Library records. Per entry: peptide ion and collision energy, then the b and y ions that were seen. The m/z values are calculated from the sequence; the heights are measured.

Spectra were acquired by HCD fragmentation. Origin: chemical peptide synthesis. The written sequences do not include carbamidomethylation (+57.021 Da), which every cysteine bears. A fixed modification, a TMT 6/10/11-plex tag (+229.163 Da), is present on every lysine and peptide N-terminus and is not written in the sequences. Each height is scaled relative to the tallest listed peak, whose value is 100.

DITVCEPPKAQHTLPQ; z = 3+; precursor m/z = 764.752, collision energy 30
-----
147.08 : 13 y1
244.13 : 100 y2
345.20 : 6 b1
357.21 : 6 y3
458.28 : 5 b2
559.33 : 7 b3
595.32 : 2 y5
658.40 : 10 b4
673.39 : 6 y10++
749.92 : 5 b9++
785.44 : 6 b10++
818.43 : 4 b5
849.47 : 15 b11++
917.99 : 7 y14++
947.47 : 15 b6
968.52 : 9 b13++
1025.06 : 12 b14++
-----

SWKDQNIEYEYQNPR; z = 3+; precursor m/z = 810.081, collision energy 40
-----
175.12 : 51 y1
272.17 : 61 y2
317.20 : 41 b1
339.17 : 3 y5++
386.21 : 14 y3
430.77 : 11 b3++
488.29 : 100 b4++
503.28 : 13 b2
514.27 : 12 y4
552.32 : 26 b5++
609.34 : 74 b6++
665.88 : 24 b7++
677.34 : 53 y5
730.40 : 51 b8++
806.38 : 17 y6
811.93 : 15 b9++
860.54 : 2 b3
876.45 : 19 b10++
963.48 : 3 y13++
969.44 : 40 y7
975.57 : 10 b4
1056.52 : 7 y14++
1098.49 : 33 y8
1103.62 : 3 b5
1127.56 : 8 b14++
1211.57 : 15 y9
1217.67 : 7 b6
1325.61 : 9 y10
1453.67 : 17 y11
1568.70 : 8 y12
-----

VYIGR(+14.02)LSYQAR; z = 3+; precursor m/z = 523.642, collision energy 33
-----
175.12 : 60 y1
246.16 : 8 y2
329.24 : 24 b1
369.20 : 6 y6++
374.21 : 8 y3
416.77 : 24 b5++
492.30 : 33 b2
516.82 : 23 b7++
537.28 : 19 y4
539.31 : 5 y9++
598.36 : 41 b8++
605.39 : 20 b3
620.84 : 44 y10++
624.31 : 59 y5
662.38 : 100 b9++
697.90 : 71 b10++
737.39 : 41 y6
-----

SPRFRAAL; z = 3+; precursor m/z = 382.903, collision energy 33
-----
132.10 : 81 y1
203.14 : 19 y2
285.68 : 66 b3++
317.20 : 100 b1
359.22 : 32 b4++
367.23 : 4 y6++
414.26 : 2 b2
415.75 : 40 y7++
430.28 : 13 y4
437.27 : 6 b5++
472.79 : 6 b6++
508.30 : 6 b7++
577.35 : 57 y5
717.42 : 6 b4
-----

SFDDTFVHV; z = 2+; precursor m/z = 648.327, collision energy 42
-----
255.15 : 96 y2
317.20 : 17 b1
354.21 : 4 y3
464.27 : 11 b2
579.30 : 36 b3
694.32 : 100 b4
795.37 : 72 b5
942.44 : 35 b6
1041.51 : 5 b7
-----

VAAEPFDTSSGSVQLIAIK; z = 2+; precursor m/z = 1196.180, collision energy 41
-----
329.24 : 80 b1
376.28 : 54 y1
400.28 : 100 b2
471.31 : 71 b3
489.36 : 19 y2
560.40 : 28 y3
600.36 : 91 b4
673.48 : 11 y4
697.41 : 7 b5
786.57 : 6 y5
844.48 : 11 b6
914.62 : 2 y6
959.50 : 28 b7
1060.55 : 5 b8
1147.58 : 3 b9
1234.62 : 1 b10
1244.78 : 1 y10
1291.64 : 1 b11
1378.67 : 5 b12
-----

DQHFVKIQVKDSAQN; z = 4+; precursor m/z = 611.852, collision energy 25
-----
133.06 : 54 y1
261.12 : 23 y2
305.66 : 32 b3++
332.16 : 4 y3
345.20 : 49 b1
379.20 : 38 b4++
405.24 : 27 b6+++
419.19 : 4 y4
428.73 : 17 b5++
442.94 : 24 b7+++
473.26 : 8 b2
485.62 : 37 b8+++
518.65 : 21 b9+++
534.22 : 4 y5
559.80 : 1 y8++
610.31 : 23 b3
616.35 : 3 y9++
637.73 : 46 b10+++
658.05 : 3 y13+++
663.90 : 4 b7++
676.07 : 42 b11+++
700.74 : 21 y14+++
705.08 : 25 b12+++
727.93 : 3 b8++
728.76 : 82 b13+++
771.45 : 100 b14+++
777.46 : 7 b9++
794.97 : 18 y10++
844.51 : 18 y11++
891.47 : 7 y6
918.04 : 10 y12++
990.54 : 6 y7
1118.60 : 4 y8
1231.68 : 3 y9
-----